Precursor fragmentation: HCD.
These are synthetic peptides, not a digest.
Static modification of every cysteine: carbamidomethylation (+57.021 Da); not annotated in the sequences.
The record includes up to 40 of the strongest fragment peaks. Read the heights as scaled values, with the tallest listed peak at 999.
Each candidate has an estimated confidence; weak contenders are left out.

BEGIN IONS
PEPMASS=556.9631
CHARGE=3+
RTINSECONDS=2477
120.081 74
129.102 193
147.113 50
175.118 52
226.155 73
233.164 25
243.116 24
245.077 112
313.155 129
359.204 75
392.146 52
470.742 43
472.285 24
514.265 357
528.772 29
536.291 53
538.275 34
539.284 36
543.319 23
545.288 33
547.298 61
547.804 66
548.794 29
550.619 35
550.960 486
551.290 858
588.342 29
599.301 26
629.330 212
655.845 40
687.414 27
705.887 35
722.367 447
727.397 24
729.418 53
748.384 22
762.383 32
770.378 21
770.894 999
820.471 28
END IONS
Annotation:
m/z 770.894: y(12)^2+
m/z 551.290: precursor-NH3^3+
m/z 550.960: precursor-H2O^3+
m/z 722.367: y(11)^2+
m/z 514.265: y(12)^3+
m/z 629.330: y(10)^2+
m/z 359.204: y(3)
m/z 226.155: b(2)
m/z 536.291: y(9)^2+
m/z 175.118: y(1)
m/z 470.742: b(7)^2+
m/z 655.845: b(10)^2+
m/z 762.383: y(12)-NH3^2+
m/z 599.301: b(9)^2+
m/z 472.285: y(4)
m/z 543.319: y(5)
Putative peptide: KPWWARDWALPSR - secure, 99%
Mods: none | Molecular formula: C80H113N23O17 | Monoisotopic mass: 1667.8685 Da | Residues the ladder does not order: A5-D7, P11-S12